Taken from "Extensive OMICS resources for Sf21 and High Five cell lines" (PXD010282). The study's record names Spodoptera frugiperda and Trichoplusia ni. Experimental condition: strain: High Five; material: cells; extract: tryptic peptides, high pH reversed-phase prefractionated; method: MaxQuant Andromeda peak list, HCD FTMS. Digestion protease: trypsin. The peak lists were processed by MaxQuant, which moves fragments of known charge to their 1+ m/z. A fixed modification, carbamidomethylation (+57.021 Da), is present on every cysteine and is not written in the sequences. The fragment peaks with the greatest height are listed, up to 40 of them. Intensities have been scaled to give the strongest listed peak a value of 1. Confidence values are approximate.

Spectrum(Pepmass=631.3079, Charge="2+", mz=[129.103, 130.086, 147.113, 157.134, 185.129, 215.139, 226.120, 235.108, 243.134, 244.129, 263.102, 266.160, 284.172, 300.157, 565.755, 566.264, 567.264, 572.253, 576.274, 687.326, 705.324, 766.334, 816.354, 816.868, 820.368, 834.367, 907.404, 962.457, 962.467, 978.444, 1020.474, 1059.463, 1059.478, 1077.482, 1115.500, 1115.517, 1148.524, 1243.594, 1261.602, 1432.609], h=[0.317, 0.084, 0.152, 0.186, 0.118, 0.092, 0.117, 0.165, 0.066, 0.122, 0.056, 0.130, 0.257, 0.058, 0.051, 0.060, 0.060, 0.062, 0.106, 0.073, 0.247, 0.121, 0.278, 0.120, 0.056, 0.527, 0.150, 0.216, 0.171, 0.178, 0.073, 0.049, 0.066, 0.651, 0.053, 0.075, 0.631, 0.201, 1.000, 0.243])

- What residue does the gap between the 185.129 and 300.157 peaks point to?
  Peak-to-peak difference 115.028; matches aspartate (D), residue mass 115.027.

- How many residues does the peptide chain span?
  The peptide is 10 residues long.

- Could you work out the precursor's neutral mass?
  That works out to 1260.601 Da: (m/z − 1.00728) × 2.

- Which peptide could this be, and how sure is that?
  LADKEEYEHK
Certainty: very strong, 99%
Also possible: none close

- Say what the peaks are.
  129.10 y1-H2O
130.09 y1-NH3
147.11 y1
157.13 a2
185.13 b2
244.13 internal DK
266.16 y2-H2O
284.17 y2
300.16 b3
565.76 y9-H2O^2+
576.27 y4
705.32 y5
816.35 y6-H2O
834.37 y6
962.46 y7
978.44 b8
1059.48 y8-H2O
1077.48 y8
1115.50 b9
1148.52 y9
1261.60 parent

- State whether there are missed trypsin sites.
  1 missed: after K4.

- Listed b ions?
  b2, b3, b8 and b9.

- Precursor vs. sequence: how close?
  Calculated m/z 631.3066 implies an error of +2.1 ppm.

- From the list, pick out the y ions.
  y1, y2, y4, y5, y6, y7, y8 and y9.